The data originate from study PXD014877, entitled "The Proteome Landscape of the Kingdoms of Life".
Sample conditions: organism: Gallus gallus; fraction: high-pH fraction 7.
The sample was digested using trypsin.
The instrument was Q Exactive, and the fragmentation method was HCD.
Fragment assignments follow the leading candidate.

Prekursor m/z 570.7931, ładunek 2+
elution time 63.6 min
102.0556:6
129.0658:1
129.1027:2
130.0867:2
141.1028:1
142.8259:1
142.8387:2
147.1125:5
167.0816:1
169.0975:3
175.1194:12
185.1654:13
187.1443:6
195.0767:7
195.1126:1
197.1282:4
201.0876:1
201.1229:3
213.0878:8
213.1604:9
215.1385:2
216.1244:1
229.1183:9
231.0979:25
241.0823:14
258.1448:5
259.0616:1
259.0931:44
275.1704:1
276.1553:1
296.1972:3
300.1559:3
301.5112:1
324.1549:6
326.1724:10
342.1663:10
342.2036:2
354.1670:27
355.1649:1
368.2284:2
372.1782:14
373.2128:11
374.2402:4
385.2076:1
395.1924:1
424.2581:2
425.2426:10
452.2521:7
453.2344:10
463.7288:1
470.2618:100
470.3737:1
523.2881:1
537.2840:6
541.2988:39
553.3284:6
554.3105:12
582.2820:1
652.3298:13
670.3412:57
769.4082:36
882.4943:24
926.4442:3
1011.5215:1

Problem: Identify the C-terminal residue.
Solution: Lysine, K.

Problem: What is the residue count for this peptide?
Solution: It contains 10 residues.

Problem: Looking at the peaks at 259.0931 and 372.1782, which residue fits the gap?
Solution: Observed difference: 113.0851. Matching residue: leucine or isoleucine (L/I). Residue mass: 113.0841.

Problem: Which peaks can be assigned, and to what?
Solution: y1 +K (147.1125) | y2 +E (276.1553) | y3 +P (373.2128) | y4 +P (470.2618) | y5 +A (541.2988) | y6 +E (670.3412) | y7 +V (769.4082) | y7++ (385.2076) | y8 +L (882.4943) | b2 +EE (259.0931) | b3 +L (372.1782) | y1-H2O (129.1027) | y1-NH3 (130.0867) | y2-H2O (258.1448) | y4-H2O (452.2521) | y5-H2O (523.2881) | y6-H2O (652.3298) | b2-H2O (241.0823) | b3-H2O (354.1670) | b4-H2O (453.2344) | b5-H2O (582.2820) | a1 (102.0556) | a2 (231.0979) | internal AP-CO (141.1028) | internal AP (169.0975) | internal LV-CO (185.1654) | internal PP (195.1126) | internal EA (201.0876) | internal VE-CO (201.1229) | internal LV (213.1604) | internal VE (229.1183) | internal VEA (300.1559) | internal PPE (324.1549) | internal ELV (342.2036) | internal EAPP (395.1924)

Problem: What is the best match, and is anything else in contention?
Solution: EELVEAPPEK
ID confidence: 99%

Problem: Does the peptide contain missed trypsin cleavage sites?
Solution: Count: 0.

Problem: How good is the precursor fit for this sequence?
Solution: m/z (calc) = 570.7928; error = +0.5 ppm.

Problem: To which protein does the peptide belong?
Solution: Zinc finger CCCH-type containing 13 (ZC3H13, A0A8V0XEC8, Gallus gallus), residues 1091 to 1100.